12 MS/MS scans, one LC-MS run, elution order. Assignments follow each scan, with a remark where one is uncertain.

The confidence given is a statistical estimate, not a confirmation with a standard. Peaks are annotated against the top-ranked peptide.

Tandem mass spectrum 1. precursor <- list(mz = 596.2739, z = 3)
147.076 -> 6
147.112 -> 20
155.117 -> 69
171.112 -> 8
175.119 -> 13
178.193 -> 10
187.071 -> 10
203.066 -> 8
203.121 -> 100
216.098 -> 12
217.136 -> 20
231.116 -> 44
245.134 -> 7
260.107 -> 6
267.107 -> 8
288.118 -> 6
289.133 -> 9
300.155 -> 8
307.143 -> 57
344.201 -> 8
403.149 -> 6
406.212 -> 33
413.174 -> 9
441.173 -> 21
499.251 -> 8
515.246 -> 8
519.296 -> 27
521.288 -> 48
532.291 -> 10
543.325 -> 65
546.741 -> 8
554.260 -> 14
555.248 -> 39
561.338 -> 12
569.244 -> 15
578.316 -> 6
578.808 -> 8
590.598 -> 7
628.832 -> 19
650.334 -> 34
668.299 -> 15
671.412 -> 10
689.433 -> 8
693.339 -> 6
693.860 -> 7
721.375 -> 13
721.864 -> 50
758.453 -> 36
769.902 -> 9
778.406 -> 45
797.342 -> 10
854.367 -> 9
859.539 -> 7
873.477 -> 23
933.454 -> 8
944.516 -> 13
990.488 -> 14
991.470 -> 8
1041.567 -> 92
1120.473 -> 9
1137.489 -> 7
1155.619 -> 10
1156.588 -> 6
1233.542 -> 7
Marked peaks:
147.112	y1
307.143	y2
406.212	y3
519.296	y4
650.334	y5
721.375	y6
933.454	y8
441.173	b4
554.260	b5
668.299	b6
797.342	b7
854.367	b8
1137.489	b11
569.244	b11^2+
289.133	y2-18
147.076	a2
590.598	prec-17^3+
344.201	internal MLV
Top hit: SSEHINEGET(-18.01)AMLVC(+57.02)K (confidence 0.65); else SSEHINEGE(-18.01)TAMLVC(+57.02)K (confidence 0.25)

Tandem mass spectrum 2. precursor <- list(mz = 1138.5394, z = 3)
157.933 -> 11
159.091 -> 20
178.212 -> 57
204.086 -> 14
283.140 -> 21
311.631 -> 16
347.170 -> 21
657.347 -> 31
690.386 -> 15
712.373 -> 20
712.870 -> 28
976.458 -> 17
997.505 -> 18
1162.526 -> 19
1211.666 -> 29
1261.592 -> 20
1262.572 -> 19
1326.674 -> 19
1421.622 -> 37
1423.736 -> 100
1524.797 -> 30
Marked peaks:
657.347	y7
1211.666	y12
1326.674	y13
1423.736	y14
712.373	y14^2+
1524.797	y15
347.170	b3
976.458	b8
1162.526	b10
1261.592	b11
1421.622	b12
283.140	internal PAN
159.091	imm(W)
712.870	y14^2+ M+1
Top hit: AFQYVETHGEVC(+57.02)PANWTPDS(+27.99)PTIKPSPAASK (confidence 0.25); else AFQYVETHGEVC(+57.02)PANWTPDSPT(+27.99)IKPSPAASK (confidence 0.10)

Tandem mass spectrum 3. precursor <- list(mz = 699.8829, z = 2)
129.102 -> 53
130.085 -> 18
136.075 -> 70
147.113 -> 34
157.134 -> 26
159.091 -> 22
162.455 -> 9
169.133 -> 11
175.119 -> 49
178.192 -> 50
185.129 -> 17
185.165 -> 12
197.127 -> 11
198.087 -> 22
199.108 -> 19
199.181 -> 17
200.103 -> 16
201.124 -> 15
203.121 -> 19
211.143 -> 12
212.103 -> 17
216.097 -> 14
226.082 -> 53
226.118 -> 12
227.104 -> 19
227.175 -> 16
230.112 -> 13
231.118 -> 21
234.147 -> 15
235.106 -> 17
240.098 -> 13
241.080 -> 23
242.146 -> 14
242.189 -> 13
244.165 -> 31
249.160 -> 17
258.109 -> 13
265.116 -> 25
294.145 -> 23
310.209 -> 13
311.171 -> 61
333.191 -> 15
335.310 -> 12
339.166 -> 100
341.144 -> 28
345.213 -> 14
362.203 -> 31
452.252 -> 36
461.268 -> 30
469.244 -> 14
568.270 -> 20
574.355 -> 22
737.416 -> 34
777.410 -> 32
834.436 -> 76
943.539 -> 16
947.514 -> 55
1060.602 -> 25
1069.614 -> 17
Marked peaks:
147.113	y1
244.165	y2
345.213	y3
777.410	y7
834.436	y8
947.514	y9
1060.602	y10
226.082	b2
339.166	b3
452.252	b4
129.102	y1-18
130.085	y1-17
198.087	a2
311.171	a3
199.108	internal PT
199.181	internal LL-28
227.175	internal LL
235.106	internal YA
265.116	internal TY
136.075	imm(Y)
Top hit: D(-18.01)QLLLGPTYATPK (confidence 0.90)
Modified residues: dehydration on D1; Share of listed intensity explained: 51%; Stretches of unproven order: D1-Q2, P7-A10

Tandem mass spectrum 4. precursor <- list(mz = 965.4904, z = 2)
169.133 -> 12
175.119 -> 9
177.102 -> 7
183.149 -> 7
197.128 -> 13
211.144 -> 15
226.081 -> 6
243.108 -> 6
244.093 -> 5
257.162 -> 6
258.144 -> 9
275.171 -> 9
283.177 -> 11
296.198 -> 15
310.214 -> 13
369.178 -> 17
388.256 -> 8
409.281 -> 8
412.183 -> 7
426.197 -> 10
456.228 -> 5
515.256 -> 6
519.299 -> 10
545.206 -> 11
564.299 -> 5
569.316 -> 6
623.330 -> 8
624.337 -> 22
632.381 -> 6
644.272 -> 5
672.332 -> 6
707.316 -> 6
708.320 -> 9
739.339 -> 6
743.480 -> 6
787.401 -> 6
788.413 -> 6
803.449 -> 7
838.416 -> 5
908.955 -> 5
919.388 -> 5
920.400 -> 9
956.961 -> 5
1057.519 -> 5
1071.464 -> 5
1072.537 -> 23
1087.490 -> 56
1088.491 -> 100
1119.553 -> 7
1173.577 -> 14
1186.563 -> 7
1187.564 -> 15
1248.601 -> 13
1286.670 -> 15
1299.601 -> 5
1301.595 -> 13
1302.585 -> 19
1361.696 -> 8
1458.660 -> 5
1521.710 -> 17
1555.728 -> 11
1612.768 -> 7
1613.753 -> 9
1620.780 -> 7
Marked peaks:
275.171	y2
388.256	y3
519.299	y4
632.381	y5
803.449	y7
1119.553	y10
1248.601	y11
1361.696	y12
1521.710	y13
1620.780	y14
908.955	y16^2+
211.144	b2
310.214	b3
409.281	b4
569.316	b5
257.162	y2-18
258.144	y2-17
672.332	y12-18^2+
183.149	a2
296.198	internal PVV
456.228	internal PVVC(+57.02)
Top hit: IPVVC(+57.02)LESDNGNIMIQK (confidence 0.99)
Modified residues: carbamidomethylation on C5; Share of listed intensity explained: 26%; Stretches of unproven order: S8-N10, G11-N12, Q16-K17

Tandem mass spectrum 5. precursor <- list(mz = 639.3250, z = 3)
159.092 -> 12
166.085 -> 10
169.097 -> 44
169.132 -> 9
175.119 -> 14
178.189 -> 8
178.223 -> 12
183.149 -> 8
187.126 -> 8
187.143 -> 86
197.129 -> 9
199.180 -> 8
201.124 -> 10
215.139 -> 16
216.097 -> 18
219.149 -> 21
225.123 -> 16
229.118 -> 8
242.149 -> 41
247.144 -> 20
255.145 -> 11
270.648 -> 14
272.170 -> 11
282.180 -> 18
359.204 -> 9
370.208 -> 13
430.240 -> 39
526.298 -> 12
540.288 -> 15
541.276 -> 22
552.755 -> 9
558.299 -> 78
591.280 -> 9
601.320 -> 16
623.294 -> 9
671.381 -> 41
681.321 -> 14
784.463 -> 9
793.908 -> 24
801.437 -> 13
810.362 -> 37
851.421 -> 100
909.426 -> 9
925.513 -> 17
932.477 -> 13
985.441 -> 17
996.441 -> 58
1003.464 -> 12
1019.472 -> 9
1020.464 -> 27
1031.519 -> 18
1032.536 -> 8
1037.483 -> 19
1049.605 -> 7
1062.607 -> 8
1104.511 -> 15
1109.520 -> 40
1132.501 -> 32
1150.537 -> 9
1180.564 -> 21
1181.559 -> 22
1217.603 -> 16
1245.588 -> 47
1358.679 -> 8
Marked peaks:
175.119	y1
272.170	y2
359.204	y3
430.240	y4
558.299	y5
671.381	y6
784.463	y7
793.908	y13^2+
851.421	y14^2+
215.139	b2
985.441	b8
1132.501	b9
1245.588	b10
623.294	b10^2+
1358.679	b11
255.145	y2-17
540.288	y5-18
541.276	y5-17
270.648	y5-18^2+
197.129	b2-18
187.143	a2
1104.511	a9
201.124	internal LD-28
229.118	internal LD
242.149	internal IQ
159.092	imm(W)
Top hit: TLDSWRD(-18.01)EFLIQASPR (confidence 0.60); else TLDS(-18.01)WRDEFLIQASPR (confidence 0.20); else TLDSWRDE(-18.01)FLIQASPR (confidence 0.05)

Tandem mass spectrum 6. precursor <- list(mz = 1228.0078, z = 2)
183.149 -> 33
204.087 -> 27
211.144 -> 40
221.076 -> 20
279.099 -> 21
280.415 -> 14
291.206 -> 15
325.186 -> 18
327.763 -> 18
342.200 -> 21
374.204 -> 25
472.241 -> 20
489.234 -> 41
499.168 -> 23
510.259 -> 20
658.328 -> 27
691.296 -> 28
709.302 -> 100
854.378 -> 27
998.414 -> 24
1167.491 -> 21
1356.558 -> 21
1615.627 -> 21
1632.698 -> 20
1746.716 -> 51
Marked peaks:
221.076	y2
499.168	y4
709.302	y6
342.200	b3
691.296	b6
854.378	b7
998.414	b9
1632.698	b14
1746.716	b15
1615.627	b14-17
183.149	internal PL-28
211.144	internal PL
279.099	internal DY
325.186	internal NPL
374.204	internal PLY
489.234	internal PLYD
Top hit: LLDD(-18.01)HDYGSWGNYNNPLYDDS (confidence 0.15); else LLDDHD(-18.01)YGSWGNYNNPLYDDS (confidence 0.15)

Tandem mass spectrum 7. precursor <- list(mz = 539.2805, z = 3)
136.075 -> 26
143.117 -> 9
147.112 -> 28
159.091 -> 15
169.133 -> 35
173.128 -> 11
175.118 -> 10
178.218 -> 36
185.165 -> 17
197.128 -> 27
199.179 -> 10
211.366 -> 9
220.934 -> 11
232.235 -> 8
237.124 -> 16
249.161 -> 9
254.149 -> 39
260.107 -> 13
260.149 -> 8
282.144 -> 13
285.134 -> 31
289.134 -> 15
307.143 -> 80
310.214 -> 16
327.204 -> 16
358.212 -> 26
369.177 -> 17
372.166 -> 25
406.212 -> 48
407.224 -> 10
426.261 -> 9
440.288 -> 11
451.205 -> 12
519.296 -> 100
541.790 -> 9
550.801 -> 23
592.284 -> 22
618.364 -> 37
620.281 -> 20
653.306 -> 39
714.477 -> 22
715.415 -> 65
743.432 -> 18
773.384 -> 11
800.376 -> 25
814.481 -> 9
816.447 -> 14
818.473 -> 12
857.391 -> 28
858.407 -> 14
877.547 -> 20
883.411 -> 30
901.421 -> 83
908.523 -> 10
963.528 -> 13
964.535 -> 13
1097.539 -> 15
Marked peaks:
147.112	y1
307.143	y2
406.212	y3
519.296	y4
260.149	y4^2+
618.364	y5
715.415	y6
358.212	y6^2+
963.528	y8
550.801	y9^2+
282.144	b3
369.177	b4
653.306	b6
800.376	b7
901.421	b8
1097.539	b10
289.134	y2-18
541.790	y9-18^2+
883.411	b8-18
254.149	a3
169.133	internal PV-28
197.128	internal PV
260.107	internal VC(+57.02)
285.134	internal FH
310.214	internal PVL
372.166	internal SFH
964.535	y8 M+1
Top hit: (-18.01)-EGISFHFTPVLVC(+57.02)K (confidence 0.70)

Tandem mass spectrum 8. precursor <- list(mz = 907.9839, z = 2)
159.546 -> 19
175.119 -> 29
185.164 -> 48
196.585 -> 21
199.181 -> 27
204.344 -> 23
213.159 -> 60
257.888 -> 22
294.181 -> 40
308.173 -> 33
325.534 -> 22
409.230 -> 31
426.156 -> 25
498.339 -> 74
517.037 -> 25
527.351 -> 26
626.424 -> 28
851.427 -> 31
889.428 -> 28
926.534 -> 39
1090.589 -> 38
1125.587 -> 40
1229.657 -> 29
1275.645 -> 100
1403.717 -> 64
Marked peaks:
175.119	y1
498.339	y4
926.534	y8
1275.645	y11
1403.717	y12
213.159	b2
889.428	b8
185.164	a2
Top hit: VLAQQGEYS(+27.99)EAIPILR (confidence 0.35)

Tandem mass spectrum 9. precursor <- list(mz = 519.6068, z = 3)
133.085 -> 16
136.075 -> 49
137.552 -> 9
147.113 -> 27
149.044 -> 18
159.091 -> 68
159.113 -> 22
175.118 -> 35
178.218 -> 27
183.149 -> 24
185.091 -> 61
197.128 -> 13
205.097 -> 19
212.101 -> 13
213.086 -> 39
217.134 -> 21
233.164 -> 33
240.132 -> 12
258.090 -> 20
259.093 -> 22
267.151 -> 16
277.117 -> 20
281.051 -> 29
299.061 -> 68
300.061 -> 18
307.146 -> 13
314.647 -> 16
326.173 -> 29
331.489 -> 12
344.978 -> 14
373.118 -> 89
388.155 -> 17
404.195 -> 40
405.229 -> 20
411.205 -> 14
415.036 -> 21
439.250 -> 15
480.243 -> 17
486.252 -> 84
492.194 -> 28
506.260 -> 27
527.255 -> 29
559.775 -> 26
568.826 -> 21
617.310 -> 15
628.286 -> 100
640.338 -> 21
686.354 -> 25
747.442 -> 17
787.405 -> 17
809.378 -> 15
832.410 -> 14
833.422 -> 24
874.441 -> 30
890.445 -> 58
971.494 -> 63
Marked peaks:
147.113	y1
527.255	y4
640.338	y5
787.405	y6
874.441	y7
971.494	y8
486.252	y8^2+
559.775	y9^2+
213.086	b2
326.173	b3
439.250	b4
185.091	a2
Top hit: DPILFPSFIHS(+27.99)QK (confidence 0.85)
Modified residues: formylation on S11; Share of listed intensity explained: 27%; Stretches of unproven order: D1-P2, H10-Q12

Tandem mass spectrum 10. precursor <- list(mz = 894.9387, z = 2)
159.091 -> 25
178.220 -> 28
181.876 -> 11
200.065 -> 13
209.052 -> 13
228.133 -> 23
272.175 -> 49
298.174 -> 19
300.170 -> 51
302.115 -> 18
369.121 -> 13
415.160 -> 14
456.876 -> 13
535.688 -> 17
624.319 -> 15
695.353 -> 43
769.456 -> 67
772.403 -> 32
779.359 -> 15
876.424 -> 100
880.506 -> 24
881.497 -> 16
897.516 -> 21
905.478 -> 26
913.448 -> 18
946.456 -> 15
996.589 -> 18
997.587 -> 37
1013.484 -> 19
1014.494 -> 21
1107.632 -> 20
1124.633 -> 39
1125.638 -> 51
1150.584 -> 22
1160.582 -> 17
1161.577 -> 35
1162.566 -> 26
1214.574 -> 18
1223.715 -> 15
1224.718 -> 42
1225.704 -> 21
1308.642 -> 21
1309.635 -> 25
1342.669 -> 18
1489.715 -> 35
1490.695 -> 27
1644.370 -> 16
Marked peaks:
779.359	y6
876.424	y7
1013.484	y8
1342.669	y11
1489.715	y12
300.170	b2
913.448	b7
272.175	a2
695.353	internal PPKDWA
159.091	imm(W)
1014.494	y8 M+1
Top hit: LWFTLDHPPKDWAY (confidence 0.65)

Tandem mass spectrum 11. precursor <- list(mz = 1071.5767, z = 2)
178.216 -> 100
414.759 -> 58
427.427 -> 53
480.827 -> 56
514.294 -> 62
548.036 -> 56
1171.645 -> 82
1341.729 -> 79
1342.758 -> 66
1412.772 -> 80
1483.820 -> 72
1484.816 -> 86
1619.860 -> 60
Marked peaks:
1171.645	y9
1412.772	y12
1341.729	b12
Top hit: HMISFLLGASRQNNQIRR picked at isotope +1 (confidence 0.35)

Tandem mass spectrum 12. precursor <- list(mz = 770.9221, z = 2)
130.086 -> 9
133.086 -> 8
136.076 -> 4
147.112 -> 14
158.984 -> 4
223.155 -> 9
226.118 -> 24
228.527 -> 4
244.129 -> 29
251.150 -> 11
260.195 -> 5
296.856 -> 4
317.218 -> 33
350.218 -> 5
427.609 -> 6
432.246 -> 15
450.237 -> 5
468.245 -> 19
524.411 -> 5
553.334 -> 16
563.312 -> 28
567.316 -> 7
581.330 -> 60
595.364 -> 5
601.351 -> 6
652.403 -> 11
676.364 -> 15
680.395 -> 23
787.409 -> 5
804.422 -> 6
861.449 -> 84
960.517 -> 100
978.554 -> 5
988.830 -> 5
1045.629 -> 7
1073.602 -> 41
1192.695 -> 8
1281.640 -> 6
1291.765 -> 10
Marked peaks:
147.112	y1
260.195	y2
317.218	y3
432.246	y4
676.364	y6
804.422	y7
861.449	y8
960.517	y9
1073.602	y10
601.351	y11^2+
468.245	b4
581.330	b5
680.395	b6
978.554	b9
1281.640	b12
130.086	y1-17
787.409	y7-17
450.237	b4-18
563.312	b5-18
553.334	a5
652.403	a6
244.129	internal DK
Top hit: (-18.01)-EIDKIVGQLMDGLK (confidence 0.75)

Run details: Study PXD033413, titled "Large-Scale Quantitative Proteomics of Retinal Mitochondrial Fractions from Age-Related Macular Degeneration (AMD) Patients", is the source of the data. The sample derives from Homo sapiens. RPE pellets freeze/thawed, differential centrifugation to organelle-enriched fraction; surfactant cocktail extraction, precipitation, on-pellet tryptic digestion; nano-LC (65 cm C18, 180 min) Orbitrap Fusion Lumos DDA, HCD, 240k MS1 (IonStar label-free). The sample: material: retinal pigment epithelium, organelle-enriched fraction; clinical group: no AMD (Minnesota Grading System stage 1). Proteolysis was carried out with trypsin. The measurements were made on Orbitrap Fusion Lumos.